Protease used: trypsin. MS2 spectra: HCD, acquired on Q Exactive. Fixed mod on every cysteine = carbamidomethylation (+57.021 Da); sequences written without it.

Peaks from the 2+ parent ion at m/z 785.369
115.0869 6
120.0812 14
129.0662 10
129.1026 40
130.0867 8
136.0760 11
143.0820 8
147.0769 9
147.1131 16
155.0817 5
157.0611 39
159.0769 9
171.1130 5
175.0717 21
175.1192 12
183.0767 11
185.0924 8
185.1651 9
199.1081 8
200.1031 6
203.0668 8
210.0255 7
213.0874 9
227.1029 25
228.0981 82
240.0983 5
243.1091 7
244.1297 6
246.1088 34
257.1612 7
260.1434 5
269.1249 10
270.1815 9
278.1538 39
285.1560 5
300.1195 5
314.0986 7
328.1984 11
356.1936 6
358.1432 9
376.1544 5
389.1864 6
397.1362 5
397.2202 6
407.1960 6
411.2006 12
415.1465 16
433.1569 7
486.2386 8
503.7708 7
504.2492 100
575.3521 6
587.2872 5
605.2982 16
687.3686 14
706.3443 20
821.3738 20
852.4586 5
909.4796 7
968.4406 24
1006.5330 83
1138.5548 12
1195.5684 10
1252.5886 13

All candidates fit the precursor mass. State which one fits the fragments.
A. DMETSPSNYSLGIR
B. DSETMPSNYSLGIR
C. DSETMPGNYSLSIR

Option C, DSETMPGNYSLSIR.

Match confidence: firm, 99%
Peak identities: imm(Y) at 136.0760 | a2 at 175.0717 | y1 at 175.1192 | b2 at 203.0668 | b3-H2O at 314.0986 | b4-H2O at 415.1465 | b4 at 433.1569 | y9++ at 503.7708 | y5 at 575.3521 | y7 at 852.4586 | y8 at 909.4796 | y9 at 1006.5330